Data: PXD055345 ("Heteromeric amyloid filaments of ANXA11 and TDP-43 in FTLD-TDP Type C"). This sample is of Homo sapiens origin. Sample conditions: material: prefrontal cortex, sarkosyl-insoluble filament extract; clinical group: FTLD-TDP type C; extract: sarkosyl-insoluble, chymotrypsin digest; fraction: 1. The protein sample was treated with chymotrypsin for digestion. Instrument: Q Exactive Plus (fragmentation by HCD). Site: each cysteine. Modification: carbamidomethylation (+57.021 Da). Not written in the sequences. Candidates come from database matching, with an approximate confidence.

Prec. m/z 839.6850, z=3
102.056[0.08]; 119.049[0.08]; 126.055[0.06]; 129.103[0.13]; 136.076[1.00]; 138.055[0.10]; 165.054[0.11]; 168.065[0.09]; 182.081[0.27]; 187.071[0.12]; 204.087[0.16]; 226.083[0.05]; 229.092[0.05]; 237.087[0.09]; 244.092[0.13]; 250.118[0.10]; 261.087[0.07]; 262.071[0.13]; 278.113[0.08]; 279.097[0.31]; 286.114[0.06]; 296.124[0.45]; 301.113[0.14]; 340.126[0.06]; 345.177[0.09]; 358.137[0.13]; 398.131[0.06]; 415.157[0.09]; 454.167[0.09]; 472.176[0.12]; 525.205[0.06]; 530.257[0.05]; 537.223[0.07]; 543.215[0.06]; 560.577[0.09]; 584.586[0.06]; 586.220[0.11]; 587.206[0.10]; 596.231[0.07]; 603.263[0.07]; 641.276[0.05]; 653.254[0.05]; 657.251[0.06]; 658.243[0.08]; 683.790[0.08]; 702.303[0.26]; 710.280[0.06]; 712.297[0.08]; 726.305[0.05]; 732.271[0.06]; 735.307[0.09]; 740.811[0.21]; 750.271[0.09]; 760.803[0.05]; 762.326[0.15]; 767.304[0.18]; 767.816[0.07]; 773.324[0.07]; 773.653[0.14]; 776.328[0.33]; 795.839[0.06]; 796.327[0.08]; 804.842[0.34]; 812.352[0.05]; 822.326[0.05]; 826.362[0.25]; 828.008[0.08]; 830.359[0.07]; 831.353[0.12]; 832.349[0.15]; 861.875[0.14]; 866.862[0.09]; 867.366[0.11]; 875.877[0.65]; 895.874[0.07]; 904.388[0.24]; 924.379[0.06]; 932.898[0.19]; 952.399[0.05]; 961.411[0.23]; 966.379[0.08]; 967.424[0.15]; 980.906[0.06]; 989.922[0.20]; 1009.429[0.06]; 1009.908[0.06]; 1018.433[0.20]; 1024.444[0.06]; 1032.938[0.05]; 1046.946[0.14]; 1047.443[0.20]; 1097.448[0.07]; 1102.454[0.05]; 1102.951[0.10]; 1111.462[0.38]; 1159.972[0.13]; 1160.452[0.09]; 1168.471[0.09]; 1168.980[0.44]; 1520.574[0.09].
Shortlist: {"KTDNAGDQHGGGGGGGGGAGAAGGGGGGENY": "firm"}
Mods: none | Elemental formula: C97H145N37O43 | Monoisotopic mass: 2516.0297 Da | Explained intensity: 63% | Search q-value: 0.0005 | Protein's organism: Homo sapiens | Neutral mass: 2516.033 Da | Stretches of unproven order: K1-D3, N4-A5, G6-D7
Fragment annotation:
182.081	y1
296.124	y2
596.231	y6
653.254	y7
710.280	y8
345.177	b3
530.257	b5
702.303	b7
830.359	b8
967.424	b9
1024.444	b10
683.790	b16(2+)
712.297	b17(2+)
740.811	b18(2+)
776.328	b19(2+)
804.842	b20(2+)
875.877	b22(2+)
904.388	b23(2+)
932.898	b24(2+)
961.411	b25(2+)
989.922	b26(2+)
1018.433	b27(2+)
1046.946	b28(2+)
1111.462	b29(2+)
278.113	y2-18
279.097	y2-17
750.271	y9-17
812.352	b8-18
767.816	b19-17(2+)
795.839	b20-18(2+)
796.327	b20-17(2+)
831.353	b21-18(2+)
867.366	b22-17(2+)
895.874	b23-17(2+)
924.379	b24-17(2+)
952.399	b25-18(2+)
980.906	b26-18(2+)
1009.429	b27-18(2+)
1009.908	b27-17(2+)
1102.454	b29-18(2+)
1102.951	b29-17(2+)
1159.972	b30-17(2+)
187.071	GE internal
229.092	GGGG internal
244.092	DQ internal
301.113	DNA internal
358.137	DNAG internal
102.056	imm E
136.076	imm Y
1047.443	b28(2+)+i